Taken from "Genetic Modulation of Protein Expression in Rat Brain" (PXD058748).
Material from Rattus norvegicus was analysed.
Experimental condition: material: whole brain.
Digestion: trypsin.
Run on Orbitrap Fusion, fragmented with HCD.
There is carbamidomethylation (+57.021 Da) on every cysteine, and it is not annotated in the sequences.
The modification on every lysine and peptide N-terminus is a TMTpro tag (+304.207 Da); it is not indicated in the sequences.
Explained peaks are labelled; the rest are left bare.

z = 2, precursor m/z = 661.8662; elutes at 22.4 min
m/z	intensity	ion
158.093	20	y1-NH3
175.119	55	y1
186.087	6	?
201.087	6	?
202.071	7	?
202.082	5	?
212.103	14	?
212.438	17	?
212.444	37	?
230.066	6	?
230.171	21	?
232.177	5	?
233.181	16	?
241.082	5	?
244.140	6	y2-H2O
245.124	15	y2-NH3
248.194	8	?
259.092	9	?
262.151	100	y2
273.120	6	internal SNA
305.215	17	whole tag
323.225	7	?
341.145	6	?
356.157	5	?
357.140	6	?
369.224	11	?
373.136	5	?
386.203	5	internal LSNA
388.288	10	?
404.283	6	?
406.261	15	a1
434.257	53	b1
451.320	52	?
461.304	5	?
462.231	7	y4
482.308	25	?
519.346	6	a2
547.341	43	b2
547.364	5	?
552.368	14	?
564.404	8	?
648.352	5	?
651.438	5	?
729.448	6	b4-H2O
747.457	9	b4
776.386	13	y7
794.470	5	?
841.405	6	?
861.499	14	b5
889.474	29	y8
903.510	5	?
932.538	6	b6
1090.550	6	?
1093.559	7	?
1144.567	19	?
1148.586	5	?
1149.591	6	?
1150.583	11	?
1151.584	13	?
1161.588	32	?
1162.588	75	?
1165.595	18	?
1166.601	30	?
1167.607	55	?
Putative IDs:
* EILSNAESR (confident, 99%)
PTMs: only the fixed ones
Intensity explained: 40%
Protein match: DnaJ homolog subfamily C member 12 (Dnajc12, Q925T0)
Location: 64-72
Neutral mass: 1321.718 Da
Order taken from the database: L3-S4